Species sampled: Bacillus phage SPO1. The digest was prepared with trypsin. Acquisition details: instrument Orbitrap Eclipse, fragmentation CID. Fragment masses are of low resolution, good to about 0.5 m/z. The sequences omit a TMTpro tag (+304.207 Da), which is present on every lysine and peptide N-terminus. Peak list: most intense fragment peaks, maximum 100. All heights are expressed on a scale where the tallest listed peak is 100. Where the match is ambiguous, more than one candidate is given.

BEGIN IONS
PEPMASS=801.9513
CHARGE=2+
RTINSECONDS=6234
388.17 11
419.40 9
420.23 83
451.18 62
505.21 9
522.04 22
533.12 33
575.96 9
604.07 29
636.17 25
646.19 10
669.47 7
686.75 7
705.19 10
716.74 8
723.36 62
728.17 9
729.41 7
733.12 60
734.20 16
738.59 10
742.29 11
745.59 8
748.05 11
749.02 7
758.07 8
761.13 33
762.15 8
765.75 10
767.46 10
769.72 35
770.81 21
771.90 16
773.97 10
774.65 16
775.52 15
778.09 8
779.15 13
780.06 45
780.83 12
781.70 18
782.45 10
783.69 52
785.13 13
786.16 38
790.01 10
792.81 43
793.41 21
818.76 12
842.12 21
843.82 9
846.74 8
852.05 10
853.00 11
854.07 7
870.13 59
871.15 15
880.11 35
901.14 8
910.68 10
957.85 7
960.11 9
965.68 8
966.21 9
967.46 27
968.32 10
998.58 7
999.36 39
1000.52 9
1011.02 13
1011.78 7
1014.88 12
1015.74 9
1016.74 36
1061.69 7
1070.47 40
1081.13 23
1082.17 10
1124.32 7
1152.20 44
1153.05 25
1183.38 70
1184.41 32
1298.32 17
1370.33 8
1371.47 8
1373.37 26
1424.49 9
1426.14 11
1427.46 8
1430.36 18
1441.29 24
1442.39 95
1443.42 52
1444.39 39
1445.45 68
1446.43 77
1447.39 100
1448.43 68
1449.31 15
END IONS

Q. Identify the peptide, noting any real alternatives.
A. DLAEFSNAK
P(correct): 0.99
Also possible: none found

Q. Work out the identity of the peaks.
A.
m/z 420.23: b1
m/z 451.18: y1
m/z 505.21: a2 or y2-NH3
m/z 522.04: y2
m/z 533.12: b2
m/z 604.07: b3
m/z 636.17: y3
m/z 705.19: y4-H2O or a4
m/z 723.36: y4
m/z 733.12: b4
m/z 734.20: b4 M+1
m/z 792.81: precursor-H2O++
m/z 870.13: y5
m/z 871.15: y5 M+1
m/z 880.11: b5
m/z 967.46: b6
m/z 968.32: b6 M+1
m/z 999.36: y6
m/z 1000.52: y6 M+1
m/z 1070.47: y7
m/z 1124.32: a8
m/z 1152.20: b8
m/z 1153.05: b8 M+1
m/z 1183.38: y8
m/z 1184.41: y8 M+1

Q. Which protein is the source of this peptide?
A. Gp32.4 (32.4, B6V2K1), residues 235 to 243.

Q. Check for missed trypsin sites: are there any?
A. It has none.

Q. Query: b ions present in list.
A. b1, b2, b3, b4, b5, b6 and b8.